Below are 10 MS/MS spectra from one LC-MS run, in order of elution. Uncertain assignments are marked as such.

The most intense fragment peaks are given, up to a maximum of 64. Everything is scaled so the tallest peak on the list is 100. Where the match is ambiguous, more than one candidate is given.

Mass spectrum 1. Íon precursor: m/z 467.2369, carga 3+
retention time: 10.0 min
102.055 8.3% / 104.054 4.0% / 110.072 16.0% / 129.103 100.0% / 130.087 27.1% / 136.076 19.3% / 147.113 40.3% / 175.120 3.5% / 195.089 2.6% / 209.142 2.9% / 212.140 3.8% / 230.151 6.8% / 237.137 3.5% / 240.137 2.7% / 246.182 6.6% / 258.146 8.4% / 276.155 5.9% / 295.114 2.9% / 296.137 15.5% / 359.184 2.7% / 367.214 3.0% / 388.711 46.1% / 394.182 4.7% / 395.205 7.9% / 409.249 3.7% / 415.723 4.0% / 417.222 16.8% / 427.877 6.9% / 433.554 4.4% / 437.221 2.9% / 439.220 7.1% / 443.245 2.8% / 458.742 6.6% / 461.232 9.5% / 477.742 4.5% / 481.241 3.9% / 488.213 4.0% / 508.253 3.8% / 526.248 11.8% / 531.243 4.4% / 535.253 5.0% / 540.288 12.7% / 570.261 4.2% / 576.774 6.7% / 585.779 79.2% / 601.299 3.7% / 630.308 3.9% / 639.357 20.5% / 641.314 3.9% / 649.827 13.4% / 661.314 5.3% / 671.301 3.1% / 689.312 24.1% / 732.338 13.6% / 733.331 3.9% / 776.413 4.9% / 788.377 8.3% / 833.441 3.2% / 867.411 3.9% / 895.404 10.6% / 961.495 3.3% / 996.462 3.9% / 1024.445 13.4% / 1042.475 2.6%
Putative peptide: TKTDRDIMYEK, probability 99%
PTMs: none | Chemical formula: C59H98N16O21S | Mass error: +5.4 ppm | Share of listed intensity explained: 56% | Neutral mass: 1398.689 Da
Interpreted peaks: y1-H2O (129.10), y9^2 (585.78), y1 (147.11), y1-NH3 (130.09), Y immonium (136.08), y10^2 (649.83), y8-H2O^2 (526.25), precursor-H2O^3 (461.23), y2-H2O (258.15), E immonium (102.06), y3 (439.22), b2 (230.15), y9-H2O^2 (576.77), y2 (276.16), y8^2 (535.25), y7^2 (477.74), y10^3 (433.55), y4 (570.26), b7^2 (415.72), M immonium (104.05), internal TDRD (488.21), y10-NH3^2 (641.31), b8^2 (481.24), b2-H2O (212.14), b6^2 (359.18)
Another precursor seems to contribute: TGHVMYVK, 2+, precursor 467.75. Ions: y2 (246.18), b3 (296.14), b4 (395.21), y3 (409.25), y4 (540.29), y5 (639.36), b6 (689.31), y6 (776.41), b7 (788.38), y7 (833.44)

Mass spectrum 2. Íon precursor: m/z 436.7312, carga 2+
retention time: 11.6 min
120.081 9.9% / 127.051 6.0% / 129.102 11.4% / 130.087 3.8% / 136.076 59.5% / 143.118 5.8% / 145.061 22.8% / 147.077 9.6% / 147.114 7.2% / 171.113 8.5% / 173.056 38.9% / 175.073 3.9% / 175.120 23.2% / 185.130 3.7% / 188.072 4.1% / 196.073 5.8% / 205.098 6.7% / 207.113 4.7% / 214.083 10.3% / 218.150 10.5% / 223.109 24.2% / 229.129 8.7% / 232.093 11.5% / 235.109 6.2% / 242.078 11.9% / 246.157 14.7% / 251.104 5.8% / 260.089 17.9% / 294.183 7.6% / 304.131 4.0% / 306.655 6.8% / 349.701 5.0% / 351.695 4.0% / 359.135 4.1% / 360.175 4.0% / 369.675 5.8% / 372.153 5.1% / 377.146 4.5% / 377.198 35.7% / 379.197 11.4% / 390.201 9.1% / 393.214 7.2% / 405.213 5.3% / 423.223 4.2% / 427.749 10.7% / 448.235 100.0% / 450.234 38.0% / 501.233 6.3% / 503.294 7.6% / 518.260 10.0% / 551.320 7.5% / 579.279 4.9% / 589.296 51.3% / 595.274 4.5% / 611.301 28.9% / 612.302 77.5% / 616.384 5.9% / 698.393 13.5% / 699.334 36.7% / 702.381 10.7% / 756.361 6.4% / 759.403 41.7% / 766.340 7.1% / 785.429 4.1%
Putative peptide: SSFKEFK, probability 90%
PTMs: none | Chemical formula: C41H61N9O12 | Mass error: +4.4 ppm | Share of listed intensity explained: 15% | Neutral mass: 871.448 Da
Interpreted peaks: b4 (450.23), y5 (698.39), y1-H2O (129.10), F immonium (120.08), a2 (147.08), y2 (294.18), y4 (551.32), y6^2 (393.21), y1 (147.11), y3-H2O (405.21), y5^2 (349.70), b5 (579.28), y3 (423.22), y6 (785.43), b3-H2O (304.13), b2 (175.07), y1-NH3 (130.09)
Another precursor seems to contribute: DGSYAMAR, 2+, precursor 435.69. Ions: b2 (173.06), y1 (175.12), y2 (246.16), b3 (260.09), y3 (377.20), y4 (448.24), y5 (611.30)

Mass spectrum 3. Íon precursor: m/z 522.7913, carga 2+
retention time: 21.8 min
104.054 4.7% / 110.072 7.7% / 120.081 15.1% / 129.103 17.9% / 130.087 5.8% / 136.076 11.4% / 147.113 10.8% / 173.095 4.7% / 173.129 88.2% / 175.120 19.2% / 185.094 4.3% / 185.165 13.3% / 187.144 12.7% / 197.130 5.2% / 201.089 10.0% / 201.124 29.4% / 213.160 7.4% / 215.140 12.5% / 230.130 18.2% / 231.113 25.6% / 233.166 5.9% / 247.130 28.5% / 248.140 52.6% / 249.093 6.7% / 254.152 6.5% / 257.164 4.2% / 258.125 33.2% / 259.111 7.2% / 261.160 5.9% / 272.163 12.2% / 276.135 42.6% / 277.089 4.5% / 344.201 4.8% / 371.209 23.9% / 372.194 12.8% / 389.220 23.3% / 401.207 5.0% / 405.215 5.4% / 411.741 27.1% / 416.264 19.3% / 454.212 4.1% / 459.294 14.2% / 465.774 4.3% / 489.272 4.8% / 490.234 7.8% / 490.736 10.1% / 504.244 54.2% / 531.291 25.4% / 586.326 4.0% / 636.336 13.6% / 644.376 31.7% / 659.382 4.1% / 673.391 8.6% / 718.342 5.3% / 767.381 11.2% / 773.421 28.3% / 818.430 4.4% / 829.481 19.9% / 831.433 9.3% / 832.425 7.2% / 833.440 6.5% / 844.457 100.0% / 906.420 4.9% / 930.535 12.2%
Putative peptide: SIAEIDAVAR, probability 99%
PTMs: none | Chemical formula: C44H77N13O16 | Mass error: +6.6 ppm | Share of listed intensity explained: 35% | Neutral mass: 1043.568 Da
Interpreted peaks: y8 (844.46), a2 (173.13), y6 (644.38), b2 (201.12), y7 (773.42), y5 (531.29), y4 (416.26), y1 (175.12), b3 (272.16), b3-H2O (254.15), b4 (401.21)

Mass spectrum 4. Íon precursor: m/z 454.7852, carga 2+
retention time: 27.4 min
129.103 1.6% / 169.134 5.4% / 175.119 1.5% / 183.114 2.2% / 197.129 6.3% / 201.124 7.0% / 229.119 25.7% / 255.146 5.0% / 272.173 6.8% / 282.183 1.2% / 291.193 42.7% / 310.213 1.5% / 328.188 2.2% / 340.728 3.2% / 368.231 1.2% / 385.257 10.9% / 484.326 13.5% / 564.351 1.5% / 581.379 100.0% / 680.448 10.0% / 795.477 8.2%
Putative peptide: LDVPVIPR, probability 99%
PTMs: none | Chemical formula: C42H73N11O11 | Mass error: +7.4 ppm | Share of listed intensity explained: 98% | Neutral mass: 907.556 Da
Interpreted peaks: y5 (581.38), y5^2 (291.19), b2 (229.12), y4 (484.33), y3 (385.26), y6 (680.45), y7 (795.48), a2 (201.12), y2 (272.17), internal VP (197.13), internal VP-CO (169.13), y2-NH3 (255.15), y6^2 (340.73), b3 (328.19), y1 (175.12), internal PVI (310.21), y5-NH3 (564.35), y3-NH3 (368.23)

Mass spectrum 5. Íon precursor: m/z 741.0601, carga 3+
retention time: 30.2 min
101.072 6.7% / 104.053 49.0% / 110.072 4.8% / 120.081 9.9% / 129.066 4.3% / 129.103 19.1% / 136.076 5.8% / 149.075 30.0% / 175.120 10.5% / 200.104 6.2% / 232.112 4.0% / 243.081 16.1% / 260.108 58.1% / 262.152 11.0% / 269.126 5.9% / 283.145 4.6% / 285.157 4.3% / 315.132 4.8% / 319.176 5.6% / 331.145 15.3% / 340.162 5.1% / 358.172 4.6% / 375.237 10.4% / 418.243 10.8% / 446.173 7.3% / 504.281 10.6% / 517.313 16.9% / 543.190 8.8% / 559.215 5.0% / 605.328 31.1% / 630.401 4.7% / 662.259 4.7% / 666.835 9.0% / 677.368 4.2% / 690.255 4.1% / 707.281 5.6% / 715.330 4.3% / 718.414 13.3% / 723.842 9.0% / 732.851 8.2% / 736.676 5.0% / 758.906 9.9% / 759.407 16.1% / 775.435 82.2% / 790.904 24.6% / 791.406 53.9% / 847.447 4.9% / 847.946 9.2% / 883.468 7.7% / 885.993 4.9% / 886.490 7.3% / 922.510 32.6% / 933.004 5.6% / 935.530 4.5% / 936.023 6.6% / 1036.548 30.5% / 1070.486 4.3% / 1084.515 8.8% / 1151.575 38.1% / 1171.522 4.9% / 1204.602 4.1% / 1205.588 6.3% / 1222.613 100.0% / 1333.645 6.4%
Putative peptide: GAASAVAIPMSQGQFKIEM(+15.99)IR, probability 85%
PTMs: oxidation on M19 | Chemical formula: C96H161N27O29S2 | Mass error: +8.5 ppm | Share of listed intensity explained: 18% | Neutral mass: 2220.158 Da
Interpreted peaks: M immonium (104.05), y13^2 (790.90), y13-CH4SO^2 13C (759.41), y1 (175.12), y13-CH4SO^2 (758.91), F immonium (120.08), y14^2 13C (847.95), a2 (101.07), b3 (200.10), b4-H2O (269.13), b5-H2O (340.16), y14^2 (847.45), b5 (358.17), b2 (129.07), y5 (677.37)
Another precursor seems to contribute: MQADNFGLTELSR, 2+, precursor 741.36. Ions: b2 (260.11), y2 (262.15), b3 (331.15), y3 (375.24), b4 (446.17), y4 (504.28), y5 (605.33), b6 (707.28), y6 (718.41), y7 (775.44), y8 (922.51), y9 (1036.55), y10 (1151.58), y11 (1222.61)

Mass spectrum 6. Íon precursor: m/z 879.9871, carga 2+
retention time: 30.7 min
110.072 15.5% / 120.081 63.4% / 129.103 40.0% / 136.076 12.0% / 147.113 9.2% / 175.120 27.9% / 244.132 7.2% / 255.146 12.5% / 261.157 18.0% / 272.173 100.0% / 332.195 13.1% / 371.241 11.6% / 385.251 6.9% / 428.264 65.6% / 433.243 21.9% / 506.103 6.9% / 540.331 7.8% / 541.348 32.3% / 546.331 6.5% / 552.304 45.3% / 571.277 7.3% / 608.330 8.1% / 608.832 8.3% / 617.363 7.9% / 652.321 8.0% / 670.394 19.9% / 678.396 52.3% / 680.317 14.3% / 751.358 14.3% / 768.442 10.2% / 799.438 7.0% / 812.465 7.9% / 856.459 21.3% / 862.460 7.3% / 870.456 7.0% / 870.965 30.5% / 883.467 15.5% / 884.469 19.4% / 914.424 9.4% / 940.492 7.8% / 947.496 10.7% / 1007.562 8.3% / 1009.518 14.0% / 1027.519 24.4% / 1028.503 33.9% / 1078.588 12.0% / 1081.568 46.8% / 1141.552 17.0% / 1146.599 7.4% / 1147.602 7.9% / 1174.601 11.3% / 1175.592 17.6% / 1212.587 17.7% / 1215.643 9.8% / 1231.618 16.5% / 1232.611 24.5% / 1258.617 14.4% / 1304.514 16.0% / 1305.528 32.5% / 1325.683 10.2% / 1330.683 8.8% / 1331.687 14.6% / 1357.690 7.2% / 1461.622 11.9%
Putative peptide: SLALVGDRGPDFISVGR, probability 90%
PTMs: none | Chemical formula: C77H127N23O24 | Mass error: +9.8 ppm | Share of listed intensity explained: 24% | Neutral mass: 1757.960 Da
Interpreted peaks: F immonium (120.08), y6 (678.40), b11 (1081.57), y10^2 (552.30), y1 (175.12), y12-NH3 (1258.62), y9 (947.50), b8 (812.47), internal SVG (244.13), y13-NH3 (1357.69)

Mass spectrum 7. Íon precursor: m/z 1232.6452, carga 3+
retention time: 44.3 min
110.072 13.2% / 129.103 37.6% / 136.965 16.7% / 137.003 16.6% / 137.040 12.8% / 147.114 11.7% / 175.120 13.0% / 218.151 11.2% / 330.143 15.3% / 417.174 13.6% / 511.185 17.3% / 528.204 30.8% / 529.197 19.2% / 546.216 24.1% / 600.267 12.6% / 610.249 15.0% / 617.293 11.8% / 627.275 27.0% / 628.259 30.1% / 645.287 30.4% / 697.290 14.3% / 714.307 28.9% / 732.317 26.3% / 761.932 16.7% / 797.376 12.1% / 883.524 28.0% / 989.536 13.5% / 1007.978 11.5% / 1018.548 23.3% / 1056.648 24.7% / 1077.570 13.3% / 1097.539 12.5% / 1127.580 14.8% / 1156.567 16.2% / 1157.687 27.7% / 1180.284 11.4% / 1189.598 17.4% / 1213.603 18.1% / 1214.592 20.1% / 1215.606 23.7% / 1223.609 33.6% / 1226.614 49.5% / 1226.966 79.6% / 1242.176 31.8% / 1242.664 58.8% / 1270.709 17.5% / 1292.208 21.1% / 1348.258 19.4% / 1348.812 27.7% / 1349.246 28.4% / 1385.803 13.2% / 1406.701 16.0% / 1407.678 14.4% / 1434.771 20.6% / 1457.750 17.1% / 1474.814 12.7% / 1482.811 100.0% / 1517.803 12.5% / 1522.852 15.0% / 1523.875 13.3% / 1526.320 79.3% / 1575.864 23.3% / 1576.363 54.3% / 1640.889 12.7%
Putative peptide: ASGNSEVSPGDIVMAKVETAMVHDITGPLSVNTLKK, probability 90%
PTMs: none | Chemical formula: C158H267N43O54S2 | Mass error: +6.2 ppm | Share of listed intensity explained: 55% | Neutral mass: 3694.914 Da
Interpreted peaks: y28^2 (1482.81), precursor-NH3^3 (1226.97), y29^2 (1526.32), y30^2 13C (1576.36), y1-H2O (129.10), y23^2 (1242.18), b6-H2O (528.20), b7 (645.29), b7-NH3 (628.26), b8-H2O (714.31), y11 (1157.69), b7-H2O (627.28), b8 (732.32), y10 (1056.65), b6 (546.22), y30^2 (1575.86), y19-H2O^2 (1018.55), y25^2 (1348.26), b6-NH3 (529.20), y14^2 (761.93), b4 (330.14), y14 (1522.85), b5 (417.17), y13 (1385.80), H immonium (110.07), y29-NH3^2 (1517.80), a7 (617.29), y1 (147.11)

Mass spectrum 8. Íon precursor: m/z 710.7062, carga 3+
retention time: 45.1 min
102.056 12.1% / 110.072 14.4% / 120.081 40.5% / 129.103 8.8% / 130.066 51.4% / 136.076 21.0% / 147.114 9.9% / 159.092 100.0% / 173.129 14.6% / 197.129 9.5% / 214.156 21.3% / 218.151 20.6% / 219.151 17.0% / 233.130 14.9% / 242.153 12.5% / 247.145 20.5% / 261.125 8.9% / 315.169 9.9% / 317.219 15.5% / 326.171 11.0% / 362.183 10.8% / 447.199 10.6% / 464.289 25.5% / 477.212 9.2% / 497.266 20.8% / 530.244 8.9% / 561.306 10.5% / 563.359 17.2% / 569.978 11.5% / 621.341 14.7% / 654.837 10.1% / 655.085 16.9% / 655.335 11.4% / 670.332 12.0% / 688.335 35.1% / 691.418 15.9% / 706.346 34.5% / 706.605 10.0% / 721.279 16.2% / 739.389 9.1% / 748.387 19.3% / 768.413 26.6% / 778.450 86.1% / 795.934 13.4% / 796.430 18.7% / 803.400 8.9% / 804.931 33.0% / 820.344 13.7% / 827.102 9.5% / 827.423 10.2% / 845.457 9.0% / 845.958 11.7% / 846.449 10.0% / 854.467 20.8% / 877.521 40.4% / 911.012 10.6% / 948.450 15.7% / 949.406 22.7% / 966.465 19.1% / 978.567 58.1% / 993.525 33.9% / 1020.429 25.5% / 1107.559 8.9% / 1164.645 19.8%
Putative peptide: QITFSEPYWTVSQVFVAK, probability 99%
PTMs: none | Chemical formula: C102H148N22O28 | Mass error: +6.3 ppm | Share of listed intensity explained: 56% | Neutral mass: 2129.097 Da
Interpreted peaks: W immonium (159.09), y7 (778.45), y9 (978.57), F immonium (120.08), y8 (877.52), b6-H2O (688.34), b6 (706.35), y4 (464.29), a2 (214.16), Y immonium (136.08), y2 (218.15), internal VF (247.15), y10 (1164.65), b8 (966.47), y5 (563.36), internal VF-CO (219.15), y6 (691.42), b8-H2O (948.45), y3 (317.22), internal PY-CO (233.13), b2 (242.15), E immonium (102.06), b3-NH3 (326.17), y1 (147.11), internal VSQ (315.17), internal PY (261.13), b7 (803.40), y1-H2O (129.10)

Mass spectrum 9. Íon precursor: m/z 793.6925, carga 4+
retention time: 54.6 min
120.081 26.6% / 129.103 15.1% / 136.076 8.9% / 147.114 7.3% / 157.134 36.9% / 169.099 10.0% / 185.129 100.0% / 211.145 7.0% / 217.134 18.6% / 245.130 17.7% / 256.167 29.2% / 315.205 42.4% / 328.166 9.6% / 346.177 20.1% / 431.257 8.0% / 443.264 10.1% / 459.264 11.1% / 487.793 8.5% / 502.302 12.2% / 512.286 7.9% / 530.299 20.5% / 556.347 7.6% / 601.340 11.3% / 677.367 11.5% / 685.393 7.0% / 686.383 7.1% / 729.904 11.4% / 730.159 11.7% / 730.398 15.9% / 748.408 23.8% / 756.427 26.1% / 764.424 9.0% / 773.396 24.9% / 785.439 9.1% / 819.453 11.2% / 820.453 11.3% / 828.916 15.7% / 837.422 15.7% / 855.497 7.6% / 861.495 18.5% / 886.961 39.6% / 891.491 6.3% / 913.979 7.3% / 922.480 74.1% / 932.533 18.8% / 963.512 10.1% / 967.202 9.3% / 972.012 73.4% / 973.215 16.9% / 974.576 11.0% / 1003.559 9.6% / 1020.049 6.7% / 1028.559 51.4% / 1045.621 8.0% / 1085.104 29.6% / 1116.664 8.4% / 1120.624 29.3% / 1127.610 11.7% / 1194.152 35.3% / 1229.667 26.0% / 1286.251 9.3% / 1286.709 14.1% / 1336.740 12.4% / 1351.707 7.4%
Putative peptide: IAAPFTLAFAILVAVQGHSHGNTVAEIQPAK, probability 99%
PTMs: none | Chemical formula: C146H231N39O40 | Mass error: +5.3 ppm | Share of listed intensity explained: 81% | Neutral mass: 3170.741 Da
Interpreted peaks: b2 (185.13), y18^2 (922.48), y19^2 (972.01), y20^2 (1028.56), y3 (315.21), y17^2 (886.96), a2 (157.13), y23^2 (1194.15), y21^2 (1085.10), y22^2 (1120.62), b3 (256.17), F immonium (120.08), y7 (756.43), y24^2 (1229.67), y15^2 (773.40), internal PFTLA (530.30), internal PFT (346.18), b9 (932.53), internal PF-CO (217.13), internal PF (245.13), y16-NH3^2 (828.92), y16^2 (837.42), y1-H2O (129.10), y26^2 (1336.74), y28^4 13C (730.16), y11 (1127.61), internal PFTLAF (677.37), y28^4 (729.90), b6 (601.34), internal PFTL (459.26), y4 (443.26), y19-NH3^2 (963.51), internal AP (169.10), internal PFT-H2O (328.17), b10 (1003.56), b11 (1116.66), y8 (855.50), y5 (556.35), y13 (1351.71), y1 (147.11), y6 (685.39), y20-NH3^2 (1020.05), y26^3 (891.49)

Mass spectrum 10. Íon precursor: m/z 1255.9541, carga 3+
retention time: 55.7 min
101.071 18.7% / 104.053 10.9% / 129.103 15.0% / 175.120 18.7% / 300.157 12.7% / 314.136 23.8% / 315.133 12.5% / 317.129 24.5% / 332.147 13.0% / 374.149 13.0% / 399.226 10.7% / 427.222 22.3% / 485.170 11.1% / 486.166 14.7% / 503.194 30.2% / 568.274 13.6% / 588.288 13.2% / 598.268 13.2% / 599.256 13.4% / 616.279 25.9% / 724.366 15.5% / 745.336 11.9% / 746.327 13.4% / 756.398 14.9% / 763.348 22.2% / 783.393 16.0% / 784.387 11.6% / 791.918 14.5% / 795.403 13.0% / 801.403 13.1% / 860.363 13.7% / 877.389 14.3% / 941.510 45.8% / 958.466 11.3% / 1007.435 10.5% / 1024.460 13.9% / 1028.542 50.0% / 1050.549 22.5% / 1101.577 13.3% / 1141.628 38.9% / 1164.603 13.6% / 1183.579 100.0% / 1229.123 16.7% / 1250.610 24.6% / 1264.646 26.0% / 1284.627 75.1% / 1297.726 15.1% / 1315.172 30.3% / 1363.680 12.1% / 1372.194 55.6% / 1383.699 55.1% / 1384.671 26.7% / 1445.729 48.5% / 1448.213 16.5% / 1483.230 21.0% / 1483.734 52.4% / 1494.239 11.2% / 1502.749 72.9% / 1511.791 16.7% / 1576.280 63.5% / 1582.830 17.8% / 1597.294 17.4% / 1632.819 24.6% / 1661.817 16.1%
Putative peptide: ETTIENIAESDETLMEKYLEEGVLSPDELAAGLR, probability 60%
Neutral mass: 3764.840 Da
Interpreted peaks: y27^2 13C (1483.73), y10 (1028.54), y9 (941.51), y11 (1141.63), b3-H2O (314.14), b4-H2O (427.22), y27^2 (1483.23), y1 (175.12), b7-H2O (783.39), y13 (1297.73), b7 (801.40), b3 (332.15), M immonium (104.05), internal EGVL (399.23)

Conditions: The study's record names Nitratidesulfovibrio vulgaris str. Hildenborough and Methanococcus maripaludis S2. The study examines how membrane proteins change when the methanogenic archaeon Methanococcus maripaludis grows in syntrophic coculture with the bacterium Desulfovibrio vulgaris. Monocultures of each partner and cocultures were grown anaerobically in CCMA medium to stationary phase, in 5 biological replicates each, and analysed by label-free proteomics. Experimental condition: material: whole cells; medium: CCMA medium, anaerobic, 37 °C; time: stationary phase. Digestion protease: trypsin. Fragmentation was carried out by HCD, with Orbitrap Exploris 480 as the instrument.